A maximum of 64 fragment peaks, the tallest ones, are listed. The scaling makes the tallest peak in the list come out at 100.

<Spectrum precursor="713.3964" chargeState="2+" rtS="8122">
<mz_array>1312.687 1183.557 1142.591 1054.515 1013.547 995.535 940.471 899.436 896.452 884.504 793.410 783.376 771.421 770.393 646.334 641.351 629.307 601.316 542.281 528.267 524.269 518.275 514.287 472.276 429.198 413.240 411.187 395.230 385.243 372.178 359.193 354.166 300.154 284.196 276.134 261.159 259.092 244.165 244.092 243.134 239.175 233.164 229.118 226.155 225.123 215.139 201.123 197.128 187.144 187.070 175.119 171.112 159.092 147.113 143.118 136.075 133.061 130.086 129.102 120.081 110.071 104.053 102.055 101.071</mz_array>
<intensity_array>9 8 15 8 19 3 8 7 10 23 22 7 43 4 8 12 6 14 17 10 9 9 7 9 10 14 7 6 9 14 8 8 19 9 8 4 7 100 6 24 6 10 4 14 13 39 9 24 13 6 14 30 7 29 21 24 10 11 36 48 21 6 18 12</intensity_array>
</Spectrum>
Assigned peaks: 244.165: y2, 771.421: y7, 215.139: int. LE-CO, 129.102: y1-H2O, 171.112: b2, 147.113: y1, 243.134: int. LE, 884.504: y8, 143.118: a2, 300.154: int. GLE, 1013.547: y9, 102.055: E immonium, 542.281: b5, 1142.591: y10, 226.155: y2-H2O, 601.316: y5, 413.240: b4, 372.178: int. LEE, 225.123: int. LE-H2O, 130.086: y1-NH3, 429.198: int. GLEE, 472.276: y4, 1312.687: y12, 284.196: b3, 201.123: int. LD-CO, 524.269: b5-H2O, 385.243: a4, 359.193: y3, 354.166: int. LEE-H2O, 514.287: a5, 259.092: int. EE, 395.230: b4-H2O, 229.118: int. LD, 995.535: y9-H2O
Ranking:
1. LGLEELGIELDPK, secure
Chemical formula: C64H108N14O22
Calculated mass: 1424.7763 Da
Precursor error: +1.4 ppm
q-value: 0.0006
Cleavage: one end was not made by the enzyme
Order not shown by the fragments: G7-I8

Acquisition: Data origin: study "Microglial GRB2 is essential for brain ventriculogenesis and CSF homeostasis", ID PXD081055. Sample: Mus musculus. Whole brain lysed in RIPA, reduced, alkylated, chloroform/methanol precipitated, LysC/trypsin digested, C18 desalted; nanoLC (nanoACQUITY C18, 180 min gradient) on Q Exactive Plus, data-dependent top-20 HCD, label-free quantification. The sample: material: whole brain; genotype: wild type (Grb2 fl/fl control). Digestion protease: trypsin. Setup: Q Exactive Plus, HCD.